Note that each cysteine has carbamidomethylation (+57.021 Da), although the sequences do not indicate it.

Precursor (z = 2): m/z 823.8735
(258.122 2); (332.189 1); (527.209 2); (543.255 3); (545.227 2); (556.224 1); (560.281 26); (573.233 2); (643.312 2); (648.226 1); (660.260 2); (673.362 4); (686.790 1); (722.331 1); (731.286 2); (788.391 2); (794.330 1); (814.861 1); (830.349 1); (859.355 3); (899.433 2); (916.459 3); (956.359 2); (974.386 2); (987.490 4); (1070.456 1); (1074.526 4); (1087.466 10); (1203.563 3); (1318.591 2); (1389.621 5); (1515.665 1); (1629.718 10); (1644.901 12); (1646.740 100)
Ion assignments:
- y3 +ANK, 332.189
- y5 +PM, 560.281
- y6 +I, 673.362
- y7 +D, 788.391
- y8 +Q, 916.459
- y9 +A, 987.490
- y10 +S, 1074.526
- y11 +E, 1203.563
- y12 +D, 1318.591
- y13 +A, 1389.621
- b2 +WA, 258.122
- b5 +ADE, 573.233
- b6 +S, 660.260
- b7 +A, 731.286
- b8 +Q, 859.355
- b9 +D, 974.386
- b10 +I, 1087.466
- y5-NH3, 543.255
- y8-NH3, 899.433
- y14-NH3++, 722.331
- b9-H2O, 956.359
- b10-NH3, 1070.456
- p-H2O++, 814.861
- p, 1646.740
Proposed peptide: WAADESAQDIPMANK (confident, 99%)
PTMs: none | Formula: C70H107N19O25S | Precursor mass error: -5.0 ppm | Share of listed intensity explained: 84% | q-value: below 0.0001 | Source protein: Aldehyde dehydrogenase (PDIGIT_LOCUS15357, A0A9W4XS15) | Protein positions: 91-105 | Observed mass: 1645.732 Da | Stretches of unproven order: W1-A2, P11-M12, A13-K15

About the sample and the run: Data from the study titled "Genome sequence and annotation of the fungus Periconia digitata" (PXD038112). Sample origin: Periconia digitata. Experimental condition: strain: Y3 (CNCM I-4278); material: mycelium. Cleaved with trypsin. Data were collected on timsTOF Pro.